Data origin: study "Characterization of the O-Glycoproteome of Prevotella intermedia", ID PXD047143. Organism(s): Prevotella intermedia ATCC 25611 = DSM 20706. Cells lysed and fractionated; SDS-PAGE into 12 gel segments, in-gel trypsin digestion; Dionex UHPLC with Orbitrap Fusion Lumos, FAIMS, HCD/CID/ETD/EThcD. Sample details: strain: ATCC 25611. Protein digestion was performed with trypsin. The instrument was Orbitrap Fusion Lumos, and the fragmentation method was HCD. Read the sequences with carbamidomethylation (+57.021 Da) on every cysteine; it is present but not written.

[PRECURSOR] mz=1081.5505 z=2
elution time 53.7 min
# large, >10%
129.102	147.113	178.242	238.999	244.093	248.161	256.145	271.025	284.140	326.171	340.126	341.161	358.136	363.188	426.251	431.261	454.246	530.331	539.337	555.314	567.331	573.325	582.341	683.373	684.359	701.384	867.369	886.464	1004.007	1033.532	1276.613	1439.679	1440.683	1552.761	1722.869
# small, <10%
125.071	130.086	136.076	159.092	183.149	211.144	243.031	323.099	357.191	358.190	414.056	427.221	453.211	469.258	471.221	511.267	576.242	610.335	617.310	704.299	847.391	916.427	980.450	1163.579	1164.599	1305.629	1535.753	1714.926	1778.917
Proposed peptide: GVPWGILYNEFGQQPLDTK (very high, 99%)
Formula: C101H148N24O29
Monoisotopic mass: 2161.0844 Da
Matched intensity: 54%
Order taken from the database: G1-W4, G5-I6, Y8-E10, G12-Q13, P15-L16
Peak annotations: 129.102 is a2, 130.086 is y1-NH3, 136.076 is Imm-Y, 147.113 is y1, 159.092 is Imm-W, 248.161 is y2, 326.171 is int PLD, 341.161 is int PWG, 357.191 is int WGI, 363.188 is y3, 427.221 is int PLDT, 454.246 is int PWGI, 555.314 is y5-H2O, 567.331 is int PWGIL, 573.325 is y5, 582.341 is a6, 610.335 is b6, 683.373 is y6-H2O, 684.359 is y6-NH3, 701.384 is y6, 886.464 is y8, 1033.532 is y9, 1439.679 is y12, 1440.683 is y12 13C, 1552.761 is y13, 1722.869 is y15